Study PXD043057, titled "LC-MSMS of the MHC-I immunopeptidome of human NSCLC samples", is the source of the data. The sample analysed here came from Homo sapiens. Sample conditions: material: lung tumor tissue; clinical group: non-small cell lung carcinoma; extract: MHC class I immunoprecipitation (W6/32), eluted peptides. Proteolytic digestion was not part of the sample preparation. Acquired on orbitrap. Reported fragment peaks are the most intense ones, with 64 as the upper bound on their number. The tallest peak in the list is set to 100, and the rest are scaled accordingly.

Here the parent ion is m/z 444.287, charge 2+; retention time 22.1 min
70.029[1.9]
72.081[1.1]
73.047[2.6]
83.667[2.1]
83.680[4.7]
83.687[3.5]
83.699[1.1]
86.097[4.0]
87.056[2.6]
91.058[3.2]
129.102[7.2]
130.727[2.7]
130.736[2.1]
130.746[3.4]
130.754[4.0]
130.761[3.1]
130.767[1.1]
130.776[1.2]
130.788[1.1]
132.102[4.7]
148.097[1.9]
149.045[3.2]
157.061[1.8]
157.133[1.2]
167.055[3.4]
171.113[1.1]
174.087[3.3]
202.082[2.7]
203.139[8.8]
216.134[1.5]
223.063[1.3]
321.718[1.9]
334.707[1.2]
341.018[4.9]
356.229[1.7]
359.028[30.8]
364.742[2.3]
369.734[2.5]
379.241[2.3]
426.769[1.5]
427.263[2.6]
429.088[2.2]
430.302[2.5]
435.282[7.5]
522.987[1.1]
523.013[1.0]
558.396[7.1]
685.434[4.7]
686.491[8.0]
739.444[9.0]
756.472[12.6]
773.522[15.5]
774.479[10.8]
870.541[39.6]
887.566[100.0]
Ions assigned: 72.08 (Imm-V); 86.10 (Imm-L/I); 87.06 (a1); 132.10 (y1); 174.09 (a2); 202.08 (b2); 203.14 (y2); 334.71 (b6-17^2+); 369.73 (b7-18^2+); 430.30 (y4); 435.28 (p-18^2+); 558.40 (y5); 685.43 (b6); 686.49 (y6); 739.44 (b7-17); 756.47 (b7); 773.52 (y7); 887.57 (p)
Proposed sequence: NSKKKVAL [0.99]
Modifications: none
Monoisotopic mass: 886.5600 Da
Matched intensity: 55%
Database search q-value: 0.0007
From protein: Probable ATP-dependent RNA helicase DDX52 (DDX52, Q9Y2R4)
Observed mass: 886.559 Da
Order taken from the database: K5-V6